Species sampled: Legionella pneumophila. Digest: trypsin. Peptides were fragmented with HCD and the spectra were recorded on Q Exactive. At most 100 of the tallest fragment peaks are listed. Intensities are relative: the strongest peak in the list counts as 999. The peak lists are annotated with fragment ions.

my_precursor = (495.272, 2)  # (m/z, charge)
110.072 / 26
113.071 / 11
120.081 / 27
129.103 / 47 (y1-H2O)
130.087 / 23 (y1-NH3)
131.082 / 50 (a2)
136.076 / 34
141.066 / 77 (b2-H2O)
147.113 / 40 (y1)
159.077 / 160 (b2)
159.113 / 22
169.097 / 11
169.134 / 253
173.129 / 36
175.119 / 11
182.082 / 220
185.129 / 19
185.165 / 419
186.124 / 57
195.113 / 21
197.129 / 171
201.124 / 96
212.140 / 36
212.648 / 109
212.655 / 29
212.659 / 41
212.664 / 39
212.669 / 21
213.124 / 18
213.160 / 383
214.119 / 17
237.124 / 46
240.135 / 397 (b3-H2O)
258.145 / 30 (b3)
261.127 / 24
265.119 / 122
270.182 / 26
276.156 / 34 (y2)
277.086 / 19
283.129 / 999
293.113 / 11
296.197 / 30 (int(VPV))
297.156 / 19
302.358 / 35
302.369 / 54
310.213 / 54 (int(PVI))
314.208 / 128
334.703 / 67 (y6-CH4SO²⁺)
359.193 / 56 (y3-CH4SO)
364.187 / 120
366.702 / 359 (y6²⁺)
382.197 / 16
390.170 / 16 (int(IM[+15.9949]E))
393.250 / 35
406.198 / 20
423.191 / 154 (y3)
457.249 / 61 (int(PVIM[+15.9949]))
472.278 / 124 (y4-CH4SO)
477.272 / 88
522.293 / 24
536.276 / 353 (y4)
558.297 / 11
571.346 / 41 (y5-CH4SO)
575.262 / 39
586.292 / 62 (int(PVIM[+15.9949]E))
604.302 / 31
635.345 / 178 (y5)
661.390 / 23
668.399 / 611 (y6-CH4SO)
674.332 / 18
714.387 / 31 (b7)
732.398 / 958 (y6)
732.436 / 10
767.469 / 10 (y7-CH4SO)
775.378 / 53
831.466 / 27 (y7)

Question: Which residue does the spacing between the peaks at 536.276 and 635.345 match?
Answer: That is a gap of 99.069, so it matches valine (V) (residue mass 99.068).

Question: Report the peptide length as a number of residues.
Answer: The peptide is 9 residues long.

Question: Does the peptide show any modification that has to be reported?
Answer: Yes, this peptide carries oxidation on M7.

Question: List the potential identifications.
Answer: ASVPVIM[+15.9949]EK 99%

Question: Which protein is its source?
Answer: NADH-quinone oxidoreductase subunit F (nuoF, A0AAN5PGK9), residues 220 to 228; it is shared, with other genes numbering 1.

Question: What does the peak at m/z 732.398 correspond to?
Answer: That peak, m/z 732.398, is y6: the last 6 residues (PVIMEK), charge 1+.

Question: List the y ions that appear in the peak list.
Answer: y1, y2, y3, y4, y5, y6 and y7.

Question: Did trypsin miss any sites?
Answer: Missed sites: 0.